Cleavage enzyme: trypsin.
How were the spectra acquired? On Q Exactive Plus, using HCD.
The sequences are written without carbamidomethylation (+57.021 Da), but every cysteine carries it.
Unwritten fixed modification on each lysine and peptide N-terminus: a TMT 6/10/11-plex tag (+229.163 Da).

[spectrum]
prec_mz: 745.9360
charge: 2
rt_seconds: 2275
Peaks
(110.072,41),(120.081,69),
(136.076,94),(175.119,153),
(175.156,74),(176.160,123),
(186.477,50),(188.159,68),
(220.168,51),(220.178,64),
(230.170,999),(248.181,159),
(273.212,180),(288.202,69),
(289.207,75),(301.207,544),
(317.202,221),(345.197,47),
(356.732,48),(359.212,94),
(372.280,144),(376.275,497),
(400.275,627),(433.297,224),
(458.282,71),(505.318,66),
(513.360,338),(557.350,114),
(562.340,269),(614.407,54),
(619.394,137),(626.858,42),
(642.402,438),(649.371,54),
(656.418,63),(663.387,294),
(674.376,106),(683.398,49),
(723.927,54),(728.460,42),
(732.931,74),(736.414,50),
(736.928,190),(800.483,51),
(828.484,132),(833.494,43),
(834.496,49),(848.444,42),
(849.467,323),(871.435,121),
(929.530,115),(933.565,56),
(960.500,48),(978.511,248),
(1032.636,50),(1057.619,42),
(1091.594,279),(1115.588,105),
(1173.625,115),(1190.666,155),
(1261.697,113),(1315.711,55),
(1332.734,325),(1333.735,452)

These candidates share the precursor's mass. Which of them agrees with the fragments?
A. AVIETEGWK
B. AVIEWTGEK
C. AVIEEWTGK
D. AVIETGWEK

AVIEWTGEK, candidate B.

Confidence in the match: very high
Explained peaks:
230.170 cleaved tag
273.212 a1
301.207 b1
372.280 a2
376.275 y1
400.275 b2
505.318 y2
513.360 b3
562.340 y3
614.407 a4
642.402 b4
663.387 y4
736.928 precursor-H2O^2
800.483 a5
828.484 b5
849.467 y5
929.530 b6
960.500 y6-H2O
978.511 y6
1091.594 y7
1115.588 b8
1173.625 y8-NH3
1190.666 y8
Another precursor seems to contribute: EVVVAITDGK (2+), giving y2 433.297, b2 458.282, b3 557.350, y4 649.371, b4 656.418, y6 833.494